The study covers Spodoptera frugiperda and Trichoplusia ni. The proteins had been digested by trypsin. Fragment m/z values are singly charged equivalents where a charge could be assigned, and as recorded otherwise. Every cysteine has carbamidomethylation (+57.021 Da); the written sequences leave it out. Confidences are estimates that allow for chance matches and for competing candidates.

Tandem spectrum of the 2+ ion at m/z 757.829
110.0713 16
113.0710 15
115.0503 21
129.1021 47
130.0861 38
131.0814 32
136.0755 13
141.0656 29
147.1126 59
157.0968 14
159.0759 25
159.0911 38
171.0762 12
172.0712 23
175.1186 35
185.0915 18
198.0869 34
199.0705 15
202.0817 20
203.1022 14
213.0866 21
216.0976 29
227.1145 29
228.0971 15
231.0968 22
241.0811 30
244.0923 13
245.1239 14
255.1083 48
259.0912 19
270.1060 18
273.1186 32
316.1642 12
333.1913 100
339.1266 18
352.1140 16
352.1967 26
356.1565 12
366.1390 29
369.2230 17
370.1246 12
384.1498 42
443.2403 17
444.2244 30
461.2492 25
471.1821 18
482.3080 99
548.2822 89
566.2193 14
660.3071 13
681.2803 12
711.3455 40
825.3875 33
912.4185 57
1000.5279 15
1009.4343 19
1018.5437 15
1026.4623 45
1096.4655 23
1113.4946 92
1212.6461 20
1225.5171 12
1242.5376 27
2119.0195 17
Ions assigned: 147.1126 -> y1+ | 333.1913 -> y2+ | 461.2492 -> y3+ | 548.2822 -> y4+ | 711.3455 -> y5+ | 825.3875 -> y6+ | 912.4185 -> y7+ | 1026.4623 -> y8+ | 1113.4946 -> y9+ | 1242.5376 -> y10+ | 115.0503 -> b2+ | 172.0712 -> b3+ | 273.1186 -> b4+ | 129.1021 -> y1-H2O+ | 130.0861 -> y1-NH3+ | 316.1642 -> y2-NH3+ | 443.2403 -> y3-H2O+ | 444.2244 -> y3-NH3+ | 1009.4343 -> y8-NH3+ | 1096.4655 -> y9-NH3+ | 1225.5171 -> y10-NH3+ | 255.1083 -> b4-H2O+ | 384.1498 -> b5-H2O+ | 471.1821 -> b6-H2O+ | 245.1239 -> a4+ | 131.0814 -> int(GT-CO) | 141.0656 -> int(GT-H2O) | 159.0759 -> int(GT) | 198.0869 -> int(SQ-H2O) | 202.0817 -> int(SN) | 203.1022 -> int(TE-CO) | 213.0866 -> int(TE-H2O) | 216.0976 -> int(SQ) | 231.0968 -> int(TE) | 136.0755 -> imm Y | 159.0911 -> imm W
ID: GGGTESNSNYSQWK
Probability: 99%
Modifications: none
Chemical formula: C63H91N19O25
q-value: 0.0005
Precursor neutral mass: 1513.643 Da
Residues the ladder does not order: none